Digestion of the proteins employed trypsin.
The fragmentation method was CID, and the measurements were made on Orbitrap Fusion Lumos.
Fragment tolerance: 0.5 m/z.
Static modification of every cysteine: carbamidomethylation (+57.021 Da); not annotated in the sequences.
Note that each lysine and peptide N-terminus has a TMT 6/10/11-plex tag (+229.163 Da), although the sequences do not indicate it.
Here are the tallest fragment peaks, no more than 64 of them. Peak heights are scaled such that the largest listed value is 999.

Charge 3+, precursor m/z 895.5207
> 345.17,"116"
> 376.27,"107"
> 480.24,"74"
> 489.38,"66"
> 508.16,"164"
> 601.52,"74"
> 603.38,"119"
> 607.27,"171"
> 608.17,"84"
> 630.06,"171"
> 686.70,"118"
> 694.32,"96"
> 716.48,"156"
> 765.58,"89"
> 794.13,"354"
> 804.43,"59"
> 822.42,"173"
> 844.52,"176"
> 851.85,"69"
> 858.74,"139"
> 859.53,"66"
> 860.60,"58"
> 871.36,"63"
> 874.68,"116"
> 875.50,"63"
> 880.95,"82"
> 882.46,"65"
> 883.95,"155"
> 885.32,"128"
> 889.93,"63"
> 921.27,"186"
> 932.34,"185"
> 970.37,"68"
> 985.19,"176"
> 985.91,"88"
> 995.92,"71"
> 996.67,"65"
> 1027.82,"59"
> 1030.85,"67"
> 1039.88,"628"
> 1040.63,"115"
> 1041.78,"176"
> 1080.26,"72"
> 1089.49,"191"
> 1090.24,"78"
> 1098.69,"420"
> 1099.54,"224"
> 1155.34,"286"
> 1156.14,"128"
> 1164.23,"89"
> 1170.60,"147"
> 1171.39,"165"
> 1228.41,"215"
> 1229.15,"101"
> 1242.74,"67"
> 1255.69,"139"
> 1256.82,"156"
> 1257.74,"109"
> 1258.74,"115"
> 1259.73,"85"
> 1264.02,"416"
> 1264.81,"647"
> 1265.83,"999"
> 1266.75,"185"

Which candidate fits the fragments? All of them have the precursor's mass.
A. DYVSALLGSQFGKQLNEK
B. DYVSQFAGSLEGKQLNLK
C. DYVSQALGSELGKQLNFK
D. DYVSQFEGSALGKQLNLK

Answer: D
Series b and y, matched ions: 14 for A, 26 for B, 12 for C and 28 for D.

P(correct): 99%
Peak assignments: b1 345.17, y1 376.27, a2 480.24, y2 489.38, b2 508.16, y6(2+) 601.52, y3 603.38, b3 607.27, b3 isotope 608.17, y7(2+) 630.06, b4 694.32, y4 716.48, y10(2+) 765.58, y11(2+) 794.13, b5-18 804.43, b5 822.42, y5 844.52, y12(2+) 858.74, b13(2+) 921.27, y13(2+) 932.34, b14(2+) 985.19, y14(2+) 995.92, y15(2+) 1039.88, b15(2+) 1041.78, y16-18(2+) 1080.26, y16(2+) or b16-18(2+) 1089.49, b16(2+) 1098.69, b17(2+) 1155.34, y17(2+) 1170.60, b9 1242.74, y7 1258.74, y7 isotope 1259.73